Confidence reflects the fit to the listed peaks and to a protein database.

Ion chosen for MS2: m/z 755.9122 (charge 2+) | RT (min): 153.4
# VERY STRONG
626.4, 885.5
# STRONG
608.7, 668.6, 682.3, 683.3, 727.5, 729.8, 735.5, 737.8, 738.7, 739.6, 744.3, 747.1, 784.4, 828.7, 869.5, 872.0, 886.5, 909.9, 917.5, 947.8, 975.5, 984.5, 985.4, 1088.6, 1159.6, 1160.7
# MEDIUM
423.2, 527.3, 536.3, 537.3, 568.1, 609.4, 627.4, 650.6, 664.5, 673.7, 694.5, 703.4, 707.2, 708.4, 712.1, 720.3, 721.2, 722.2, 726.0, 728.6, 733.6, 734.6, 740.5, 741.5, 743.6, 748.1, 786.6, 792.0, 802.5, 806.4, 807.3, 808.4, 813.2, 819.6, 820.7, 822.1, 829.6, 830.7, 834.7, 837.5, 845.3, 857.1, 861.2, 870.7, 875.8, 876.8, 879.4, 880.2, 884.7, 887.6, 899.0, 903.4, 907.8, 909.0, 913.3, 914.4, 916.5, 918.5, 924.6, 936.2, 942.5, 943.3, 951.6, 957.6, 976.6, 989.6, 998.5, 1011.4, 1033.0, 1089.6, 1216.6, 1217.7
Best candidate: [+57.0215]-LKEVVTTFLAGFE - likely, 65%; else anything else - unlikely, 35%
Neutral mass: 1509.810 Da
Annotation:
- b5, 626.4
- y8, 885.5
- prec-H2O 2+, 747.1
- y6, 683.3
- b10, 1159.6
- y8 iso1, 886.5
- b9, 1088.6
- b6, 727.5
- y7, 784.4
- b8, 975.5
- y9, 984.5
- b10 iso1, 1160.7
- b5 iso1, 627.4
- b11, 1216.6
- b4, 527.3
- y5, 536.3
- b6 iso1, 728.6
- b9 iso1, 1089.6
- b11 iso1, 1217.7
- b8 iso1, 976.6
- y4, 423.2

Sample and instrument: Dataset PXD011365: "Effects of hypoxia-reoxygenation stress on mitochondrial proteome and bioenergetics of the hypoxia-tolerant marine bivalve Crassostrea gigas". The material is from Magallana gigas. Sample conditions: material: gill mitochondria; extract: phosphoprotein-enriched mitochondrial proteins. Digestion enzyme: trypsin. Fragmented by CID. Fragments were measured at unit resolution, so match them within 0.5 m/z.